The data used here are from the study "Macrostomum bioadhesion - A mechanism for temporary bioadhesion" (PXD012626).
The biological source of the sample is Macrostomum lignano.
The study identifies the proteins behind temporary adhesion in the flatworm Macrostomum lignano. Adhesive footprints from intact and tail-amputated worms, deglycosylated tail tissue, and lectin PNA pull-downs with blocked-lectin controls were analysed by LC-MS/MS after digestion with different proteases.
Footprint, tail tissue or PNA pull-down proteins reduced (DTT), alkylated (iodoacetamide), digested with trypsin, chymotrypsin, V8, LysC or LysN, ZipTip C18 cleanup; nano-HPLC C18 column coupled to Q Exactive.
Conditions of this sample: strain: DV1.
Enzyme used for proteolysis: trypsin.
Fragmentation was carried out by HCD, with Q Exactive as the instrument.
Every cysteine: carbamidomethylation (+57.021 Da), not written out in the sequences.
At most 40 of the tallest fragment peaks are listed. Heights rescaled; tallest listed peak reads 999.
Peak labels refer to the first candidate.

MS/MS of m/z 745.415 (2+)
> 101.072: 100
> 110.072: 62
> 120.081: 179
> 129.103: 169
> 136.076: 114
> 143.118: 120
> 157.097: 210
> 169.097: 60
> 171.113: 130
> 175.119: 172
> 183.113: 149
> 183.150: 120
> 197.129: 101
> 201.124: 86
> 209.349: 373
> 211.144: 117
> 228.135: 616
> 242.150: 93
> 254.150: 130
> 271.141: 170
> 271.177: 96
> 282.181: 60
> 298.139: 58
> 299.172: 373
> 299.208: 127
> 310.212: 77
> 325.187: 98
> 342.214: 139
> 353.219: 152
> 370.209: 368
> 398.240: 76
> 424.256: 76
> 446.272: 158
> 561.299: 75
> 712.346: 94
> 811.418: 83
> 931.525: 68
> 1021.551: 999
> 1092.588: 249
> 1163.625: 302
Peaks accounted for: 175.119 is y(1) | 712.346 is y(6) | 811.418 is y(7) | 1021.551 is y(9) | 1092.588 is y(10) | 1163.625 is y(11) | 157.097 is b(2) | 228.135 is b(3) | 398.240 is b(5) | 129.103 is a(2) | 143.118 is int. AV-28 | 169.097 is int. AP | 171.113 is int. AV | 183.113 is int. VT-18 | 183.150 is int. PL-28 | 201.124 is int. VT | 211.144 is int. PL | 242.150 is int. AVA | 282.181 is int. APL | 299.172 is int. GAVA | 310.212 is int. PLV | 353.219 is int. AAPL | 136.076 is imm. Y
Putative peptide: VGAVAAPLVTYAAMR
Posterior probability: 0.99
Other contenders: none close
Elemental formula: C67H112N18O18S
Monoisotopic mass: 1488.8123 Da